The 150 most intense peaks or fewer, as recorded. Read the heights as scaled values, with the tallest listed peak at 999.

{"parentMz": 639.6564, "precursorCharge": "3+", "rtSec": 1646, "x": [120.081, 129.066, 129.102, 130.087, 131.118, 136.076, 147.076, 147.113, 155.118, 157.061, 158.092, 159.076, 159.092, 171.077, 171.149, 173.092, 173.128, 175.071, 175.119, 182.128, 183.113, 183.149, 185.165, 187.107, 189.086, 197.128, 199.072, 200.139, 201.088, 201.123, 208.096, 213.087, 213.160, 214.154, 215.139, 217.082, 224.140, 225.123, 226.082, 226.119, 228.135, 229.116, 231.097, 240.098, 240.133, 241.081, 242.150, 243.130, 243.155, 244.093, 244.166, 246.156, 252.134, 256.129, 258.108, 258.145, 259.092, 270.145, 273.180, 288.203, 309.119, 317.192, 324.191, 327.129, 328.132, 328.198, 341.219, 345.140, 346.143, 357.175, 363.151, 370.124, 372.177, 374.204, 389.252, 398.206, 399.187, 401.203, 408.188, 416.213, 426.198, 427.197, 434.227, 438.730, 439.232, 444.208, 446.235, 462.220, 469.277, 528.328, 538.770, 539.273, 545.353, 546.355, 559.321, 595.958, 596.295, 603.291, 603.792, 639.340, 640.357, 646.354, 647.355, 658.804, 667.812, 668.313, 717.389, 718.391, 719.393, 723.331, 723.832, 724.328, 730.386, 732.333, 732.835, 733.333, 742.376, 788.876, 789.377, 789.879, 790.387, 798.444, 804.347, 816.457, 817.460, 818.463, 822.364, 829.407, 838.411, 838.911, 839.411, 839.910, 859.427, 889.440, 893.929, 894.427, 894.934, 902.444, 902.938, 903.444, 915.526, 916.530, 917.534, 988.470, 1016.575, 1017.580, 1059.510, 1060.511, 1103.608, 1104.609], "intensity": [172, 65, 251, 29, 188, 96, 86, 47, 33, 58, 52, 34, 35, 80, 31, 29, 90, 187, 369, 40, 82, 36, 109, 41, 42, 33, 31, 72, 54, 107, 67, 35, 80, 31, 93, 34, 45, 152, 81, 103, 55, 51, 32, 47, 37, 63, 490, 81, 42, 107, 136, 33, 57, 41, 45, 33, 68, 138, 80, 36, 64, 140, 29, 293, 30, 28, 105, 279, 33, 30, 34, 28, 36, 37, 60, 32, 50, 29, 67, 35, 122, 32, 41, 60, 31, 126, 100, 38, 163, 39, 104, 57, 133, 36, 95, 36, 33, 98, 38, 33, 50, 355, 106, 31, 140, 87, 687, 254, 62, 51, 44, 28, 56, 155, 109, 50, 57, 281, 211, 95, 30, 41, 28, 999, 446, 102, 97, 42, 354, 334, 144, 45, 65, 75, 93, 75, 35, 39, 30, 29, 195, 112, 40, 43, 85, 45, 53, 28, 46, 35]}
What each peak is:
ion	m/z
y1 +R	175.119
y2 +I	288.203
y3 +T	389.252
y4 +R	545.353
y4^2	273.180
y7^2 +ESD	438.730
y9^2 +AE	538.770
y10^2 +E	603.291
y11^2 +E	667.812
y12^2 +E	732.333
y13^2 +L	788.876
y14^2 +V	838.411
y15^2 +Q	902.444
b2 +IQ	242.150
b3 +V	341.219
y1-NH3	158.092
y4-NH3	528.328
y6-NH3	730.386
y7-NH3	859.427
y8-NH3	988.470
y9-NH3	1059.510
y11-H2O^2	658.804
y12-H2O^2	723.331
y14-H2O^2	829.407
y15-NH3^2	893.929
b2-H2O	224.140
b2-NH3	225.123
b3-NH3	324.191
a2	214.154
internal LEE	372.177
b2 M+1	243.155
y7^2 M+1	439.232
y9^2 M+1	539.273
y4 M+1	546.355
y10^2 M+1	603.792
y11^2 M+1	668.313
y12-H2O^2 M+1	723.832
y12-H2O^2 M+2	724.328
y12^2 M+1	732.835
y12^2 M+2	733.333
y13^2 M+1	789.377
y13^2 M+2	789.879
y13^2 M+3	790.387
y14^2 M+1	838.911
y14^2 M+2	839.411
y14^2 M+3	839.910
y15-NH3^2 M+1	894.427
y15-NH3^2 M+2	894.934
y15^2 M+1	902.938
y15^2 M+2	903.444
y9-NH3 M+1	1060.511
Putative IDs:
#1 IQVLEEEAEESDRTIR 0.99
Mods: none
Molecular formula: C79H133N23O32
Theoretical neutral mass: 1915.9487 Da
Error: -0.7 ppm
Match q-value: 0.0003
Neutral mass: 1915.947 Da

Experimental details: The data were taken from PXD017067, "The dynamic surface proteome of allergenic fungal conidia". Sample conditions: organism: Alternaria alternata; material: resting conidia. The sample was digested using trypsin. MS used: Q Exactive.